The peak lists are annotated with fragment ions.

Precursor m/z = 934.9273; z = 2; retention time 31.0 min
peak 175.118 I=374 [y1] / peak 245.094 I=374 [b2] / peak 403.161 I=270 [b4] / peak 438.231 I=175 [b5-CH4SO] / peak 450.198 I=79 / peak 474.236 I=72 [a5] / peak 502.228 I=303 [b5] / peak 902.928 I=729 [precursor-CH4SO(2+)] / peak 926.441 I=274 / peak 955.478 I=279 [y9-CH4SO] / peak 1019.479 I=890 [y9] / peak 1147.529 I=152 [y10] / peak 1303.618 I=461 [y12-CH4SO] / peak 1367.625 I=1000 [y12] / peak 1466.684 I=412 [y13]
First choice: M[Oxidation]PSAVGYQPTLAEEM[Oxidation]GR
Assignment confidence: probable, 90%
PTMs: oxidation on M1 and oxidation on M15
Chemical formula: C78H125N21O28S2
Calculated monoisotopic mass: 1867.8444 Da
Cleavages seen: 6 of 16
Observed mass: 1867.840 Da

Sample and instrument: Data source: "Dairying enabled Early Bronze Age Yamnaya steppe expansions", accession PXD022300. Ancient dental calculus from individuals of the western Eurasian steppe, from the Eneolithic to the Late Bronze Age, was analysed by shotgun palaeoproteomics. The aim was to detect dietary milk proteins and their animal source, and to test whether dairying began at the start of the Early Bronze Age. Each run is one individual's calculus extract. The sample: organism: Homo sapiens; material: dental calculus (ancient). Proteins were digested with trypsin. The peptides were measured on Q Exactive HF.